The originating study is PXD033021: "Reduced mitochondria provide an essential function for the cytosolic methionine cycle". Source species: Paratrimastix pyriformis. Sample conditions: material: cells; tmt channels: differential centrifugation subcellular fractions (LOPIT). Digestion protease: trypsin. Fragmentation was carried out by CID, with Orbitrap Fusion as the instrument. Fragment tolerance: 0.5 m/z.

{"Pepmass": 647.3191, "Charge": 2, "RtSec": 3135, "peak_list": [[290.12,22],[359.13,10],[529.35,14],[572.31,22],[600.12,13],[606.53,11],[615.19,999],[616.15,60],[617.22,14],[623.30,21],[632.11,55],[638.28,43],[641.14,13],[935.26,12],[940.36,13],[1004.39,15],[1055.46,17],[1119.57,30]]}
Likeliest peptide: (tmt)-EAVAQM(ox)EDR
Assignment confidence: fairly high
Calculated monoisotopic mass: 1292.6234 Da
Precursor mass error: +0.2 ppm
Intensity explained: 10%
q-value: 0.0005
From protein: Alpha-actinin A (PAPYR_10900, A0ABQ8U4V7)
Location: 270-278
Taxon: Paratrimastix pyriformis
Order not shown by the fragments: A2-E7
Fragment matches: 638.28: precursor-H2O++, 1119.57: b8+, 572.31: a4+, 290.12: y2+, 1004.39: b7+, 359.13: b1+